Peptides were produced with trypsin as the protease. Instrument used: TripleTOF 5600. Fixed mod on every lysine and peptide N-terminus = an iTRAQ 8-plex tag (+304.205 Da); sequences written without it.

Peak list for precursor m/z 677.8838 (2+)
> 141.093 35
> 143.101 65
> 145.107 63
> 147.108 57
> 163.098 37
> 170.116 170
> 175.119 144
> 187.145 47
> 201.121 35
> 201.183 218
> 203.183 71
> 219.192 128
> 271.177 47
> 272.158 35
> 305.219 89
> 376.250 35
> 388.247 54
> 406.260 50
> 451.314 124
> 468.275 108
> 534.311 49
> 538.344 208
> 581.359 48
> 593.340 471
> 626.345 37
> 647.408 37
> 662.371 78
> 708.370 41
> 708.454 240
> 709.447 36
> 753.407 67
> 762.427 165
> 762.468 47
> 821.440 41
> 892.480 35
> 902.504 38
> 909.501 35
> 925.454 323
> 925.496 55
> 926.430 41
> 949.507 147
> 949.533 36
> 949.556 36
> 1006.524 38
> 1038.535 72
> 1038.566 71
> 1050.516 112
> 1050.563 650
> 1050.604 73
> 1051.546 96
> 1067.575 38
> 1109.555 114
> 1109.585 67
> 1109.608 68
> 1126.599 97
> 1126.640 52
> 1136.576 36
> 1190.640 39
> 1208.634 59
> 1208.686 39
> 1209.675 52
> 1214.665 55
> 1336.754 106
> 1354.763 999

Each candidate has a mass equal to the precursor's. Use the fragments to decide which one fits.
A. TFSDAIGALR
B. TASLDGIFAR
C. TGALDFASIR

C, TGALDFASIR. b and y ions matched: 4 for A, 4 for B and 12 for C.

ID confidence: 0.99
Explained peaks: 175.12 is y1 | 593.34 is y5 | 708.37 is y6 | 821.44 is y7 | 892.48 is y8 | 949.51 is y9 | 406.26 is b1 | 534.31 is b3 | 647.41 is b4 | 762.43 is b5 | 909.50 is b6 | 1067.58 is b8 | 271.18 is y2-NH3 | 1354.76 is prec